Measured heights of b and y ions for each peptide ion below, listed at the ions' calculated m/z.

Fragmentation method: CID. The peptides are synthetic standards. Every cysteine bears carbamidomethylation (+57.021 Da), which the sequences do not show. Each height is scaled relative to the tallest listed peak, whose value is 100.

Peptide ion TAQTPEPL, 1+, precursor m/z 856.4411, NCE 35
402.198 [18] b4
455.250 [100] y4
499.251 [2] b5
556.298 [22] y5
628.294 [61] b6
684.356 [19] y6
725.346 [4] b7

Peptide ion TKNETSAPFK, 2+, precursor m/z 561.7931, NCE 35
230.150 [22] b2
294.181 [3] y2
325.679 [2] y6++
344.193 [8] b3
391.234 [21] y3
447.222 [2] y8++
462.271 [8] y4
473.235 [5] b4
488.740 [3] b9++
511.269 [15] y9++
549.303 [14] y5
574.283 [2] b5
650.351 [22] y6
661.315 [4] b6
732.352 [11] b7
779.393 [24] y7
829.405 [2] b8
893.436 [100] y8
976.473 [9] b9

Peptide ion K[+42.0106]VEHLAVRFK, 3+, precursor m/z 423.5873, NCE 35
147.113 [1] y1
268.645 [10] b4++
270.181 [11] b2
275.179 [1] y4++
294.181 [2] y2
310.698 [13] y5++
325.187 [17] b5++
360.706 [12] b6++
367.240 [32] y6++
399.224 [5] b3
410.240 [2] b7++
435.769 [21] y7++
450.282 [7] y3
488.290 [6] b8++
500.290 [100] y8++
536.283 [51] b4
549.351 [60] y4
549.825 [24] y9++
561.825 [7] b9++
620.388 [46] y5
649.367 [5] b5
720.404 [2] b6
733.472 [11] y6

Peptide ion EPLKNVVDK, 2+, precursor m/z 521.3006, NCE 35
147.113 [1] y1
227.103 [3] b2
234.644 [1] b4++
262.140 [50] y2
287.663 [1] y5++
291.666 [11] b5++
340.187 [2] b3
341.200 [3] b6++
351.711 [3] y6++
361.208 [39] y3
390.734 [2] b7++
408.253 [39] y7++
456.779 [14] y8++
460.277 [100] y4
468.282 [5] b4
574.320 [2] y5
582.325 [4] b5
681.393 [2] b6
702.414 [24] y6
780.461 [8] b7
815.499 [8] y7
895.488 [7] b8
912.551 [4] y8

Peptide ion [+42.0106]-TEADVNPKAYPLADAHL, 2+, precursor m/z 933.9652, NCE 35
269.161 [6] y2
273.108 [2] b2
340.198 [14] y3
344.145 [9] b3
455.225 [8] y4
459.172 [33] b4
485.753 [1] y9++
526.262 [9] y5
549.801 [3] y10++
558.241 [20] b5
566.269 [1] b10++
598.327 [16] y11++
614.796 [2] b11++
639.346 [7] y6
655.349 [13] y12++
671.338 [4] b12++
672.284 [4] b6
704.883 [40] y13++
706.856 [3] b13++
736.399 [70] y7
762.396 [9] y14++
764.370 [3] b14++
769.336 [7] b7
797.915 [20] y15++
799.888 [2] b15++
862.436 [7] y16++
868.418 [57] b16++
897.431 [2] b8
899.462 [42] y8
968.468 [20] b9
970.499 [33] y9
1098.594 [10] y10
1131.532 [36] b10
1195.647 [100] y11
1309.690 [30] y12
1341.668 [4] b12
1408.758 [4] y13
1412.706 [4] b13
1523.785 [3] y14
1527.733 [24] b14
1598.770 [23] b15

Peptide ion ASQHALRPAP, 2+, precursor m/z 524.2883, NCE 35
187.108 [2] y2
284.160 [13] y3
287.135 [2] b3
381.224 [49] y7++
382.712 [8] b7++
424.194 [13] b4
431.238 [9] b8++
440.262 [25] y4
445.254 [6] y8++
466.757 [100] b9++
488.770 [13] y9++
495.231 [27] b5
553.346 [42] y5
608.315 [14] b6
624.383 [53] y6
761.442 [42] y7
764.416 [42] b7
889.500 [1] y8
932.506 [6] b9

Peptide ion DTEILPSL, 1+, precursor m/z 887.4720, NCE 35
316.187 [8] y3
346.124 [8] b3
429.271 [5] y4
459.209 [28] b4
572.293 [100] b5
669.345 [5] b6
671.397 [1] y6
756.377 [5] b7

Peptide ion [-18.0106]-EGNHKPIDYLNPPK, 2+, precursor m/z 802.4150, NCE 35
244.166 [3] y2
341.218 [26] y3
420.163 [17] b4
437.214 [1] b8++
455.261 [4] y4
548.258 [50] b5
568.345 [2] y5
575.288 [3] b10++
592.837 [2] y10++
632.309 [1] b11++
645.310 [1] b6
661.367 [2] y11++
680.836 [6] b12++
718.388 [2] y12++
729.362 [5] b13++
731.409 [31] y6
758.394 [6] b7
846.436 [6] y7
873.421 [27] b8
959.520 [2] y8
1036.485 [3] b9
1056.572 [100] y9
1149.569 [8] b10
1184.667 [10] y10
1263.612 [43] b11
1360.664 [1] b12

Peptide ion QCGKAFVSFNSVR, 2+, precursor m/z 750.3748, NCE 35
274.187 [3] y2
289.096 [5] b2
346.118 [3] b3
361.219 [6] y3
404.719 [3] y7++
439.713 [3] b8++
474.213 [5] b4
475.262 [13] y4
513.772 [2] y9++
545.250 [6] b5
570.269 [3] b10++
577.819 [6] y10++
606.330 [16] y11++
613.785 [5] b11++
622.331 [19] y5
663.319 [10] b12++
686.346 [47] y12++
692.318 [11] b6
709.363 [100] y6
791.387 [11] b7
808.431 [40] y7
878.419 [6] b8
955.500 [61] y8
1025.487 [5] b9
1026.537 [74] y9
1139.530 [3] b10
1154.632 [3] y10
1211.653 [23] y11
1325.631 [10] b12
1371.684 [2] y12